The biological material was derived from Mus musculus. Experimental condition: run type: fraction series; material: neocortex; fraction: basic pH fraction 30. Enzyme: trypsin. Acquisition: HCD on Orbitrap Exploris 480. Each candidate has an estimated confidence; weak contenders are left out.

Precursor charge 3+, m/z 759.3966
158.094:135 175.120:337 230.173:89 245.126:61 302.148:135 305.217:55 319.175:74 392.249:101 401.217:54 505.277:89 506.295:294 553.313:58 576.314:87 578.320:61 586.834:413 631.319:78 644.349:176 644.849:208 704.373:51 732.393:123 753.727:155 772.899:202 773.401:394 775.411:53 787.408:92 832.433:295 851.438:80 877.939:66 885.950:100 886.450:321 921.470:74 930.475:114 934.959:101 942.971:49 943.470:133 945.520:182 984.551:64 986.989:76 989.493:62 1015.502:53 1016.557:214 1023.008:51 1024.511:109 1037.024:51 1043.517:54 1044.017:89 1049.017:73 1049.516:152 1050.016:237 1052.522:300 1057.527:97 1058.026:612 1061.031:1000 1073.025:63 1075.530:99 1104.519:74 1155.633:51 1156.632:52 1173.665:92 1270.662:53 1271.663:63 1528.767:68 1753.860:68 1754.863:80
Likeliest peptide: (tmtpro)-SNPEGAEDRALGAQASVGSR
Conf.: 0.99
Chemical formula: C86[13C]7H155N29[15N]2O35 | Error: +8.9 ppm | Share of listed intensity explained: 49% | Backbone bonds with an ion: 14 of 19 | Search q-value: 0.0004 | From protein: BRISC and BRCA1-A complex member 1 (Babam1, Q3UI43) | Residues the ladder does not order: P3-E4, G5-E7, S16-V17, G18-S19
Fragment annotation:
158.094:135(y1-NH3) 175.120:337(y1) 230.173:89(unknown) 245.126:61(y2-NH3) 302.148:135(y3-NH3) 305.217:55(intact tag) 319.175:74(y3) 392.249:101(b1) 401.217:54(y4-NH3) 505.277:89(y5) 506.295:294(b2) 553.313:58(unknown) 576.314:87(y6) 578.320:61(y12-NH3++) 586.834:413(y12++) 631.319:78(unknown) 644.349:176(y13++) 644.849:208(y13++ M+1) 704.373:51(y7) 732.393:123(b4) 753.727:155(p-NH3+++) 772.899:202(y16++) 773.401:394(unknown) 775.411:53(y8) 787.408:92(unknown) 832.433:295(y9) 851.438:80(unknown) 877.939:66(b15-NH3++) 885.950:100(y18++) 886.450:321(b15++) 921.470:74(unknown) 930.475:114(unknown) 934.959:101(unknown) 942.971:49(y19++) 943.470:133(unknown) 945.520:182(y10) 984.551:64(unknown) 986.989:76(unknown) 989.493:62(b7) 1015.502:53(unknown) 1016.557:214(y11) 1023.008:51(unknown) 1024.511:109(unknown) 1037.024:51(unknown) 1043.517:54(unknown) 1044.017:89(unknown) 1049.017:73(unknown) 1049.516:152(unknown) 1050.016:237(unknown) 1052.522:300(unknown) 1057.527:97(unknown) 1058.026:612(unknown) 1061.031:1000(unknown) 1073.025:63(unknown) 1075.530:99(unknown) 1104.519:74(b8) 1155.633:51(y12-NH3) 1156.632:52(y12-NH3 M+1) 1173.665:92(unknown) 1270.662:53(y13-NH3) 1271.663:63(y13-NH3 M+1) 1528.767:68(unknown) 1753.860:68(unknown) 1754.863:80(b15-NH3)